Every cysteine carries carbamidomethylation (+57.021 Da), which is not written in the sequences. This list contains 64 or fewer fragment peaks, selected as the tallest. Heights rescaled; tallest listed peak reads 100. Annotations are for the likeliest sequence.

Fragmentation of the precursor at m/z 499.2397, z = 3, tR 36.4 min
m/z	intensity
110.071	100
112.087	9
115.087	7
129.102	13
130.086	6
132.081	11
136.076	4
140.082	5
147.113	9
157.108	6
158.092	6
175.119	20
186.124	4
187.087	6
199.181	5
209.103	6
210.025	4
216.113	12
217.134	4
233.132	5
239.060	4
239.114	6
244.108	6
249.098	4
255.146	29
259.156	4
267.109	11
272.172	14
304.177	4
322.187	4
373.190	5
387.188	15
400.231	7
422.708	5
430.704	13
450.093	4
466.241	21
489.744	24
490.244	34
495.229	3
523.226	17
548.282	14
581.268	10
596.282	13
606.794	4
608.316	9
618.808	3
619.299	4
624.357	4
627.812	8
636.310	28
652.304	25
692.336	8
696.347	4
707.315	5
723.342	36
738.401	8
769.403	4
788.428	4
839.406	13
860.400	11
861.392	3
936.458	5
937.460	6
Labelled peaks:
175.119: y1
466.241: y4
581.268: y5
652.304: y6
723.342: y7
860.400: y8
430.704: y8++
267.109: b2
523.226: b5
636.310: b6
387.188: b7++
422.708: b8++
157.108: y1-H2O
158.092: y1-NH3
606.794: y12-NH3++
249.098: b2-H2O
239.114: a2
495.229: a5
608.316: a6
209.103: internal HA
322.187: internal AIH
110.071: imm. H
112.087: imm. R-NH3
136.076: imm. Y
Matches:
1. HEQGAIHAADGYAR (very strong, 99%)
Molecular formula: C63H94N22O21
Backbone bonds with an ion: 8 of 13
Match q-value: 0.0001
Protein's organism: Dehalobacter restrictus
Precursor neutral mass: 1494.697 Da
Order not fixed by the main ion series: H1-E2, Q3-A5, G11-A13
Another precursor seems to contribute: RFYEQPR, 2+, precursor 498.26. Ions: y2 272.172, b2 304.177, y3 400.231, b4 596.282, y5 692.336, y6 839.406

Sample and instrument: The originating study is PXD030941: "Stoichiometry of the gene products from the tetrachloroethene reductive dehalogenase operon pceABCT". Sample origin: Dehalobacter restrictus. The proteins had been digested by trypsin. For these measurements the instrument was Orbitrap Exploris 480 and fragmentation was done by HCD.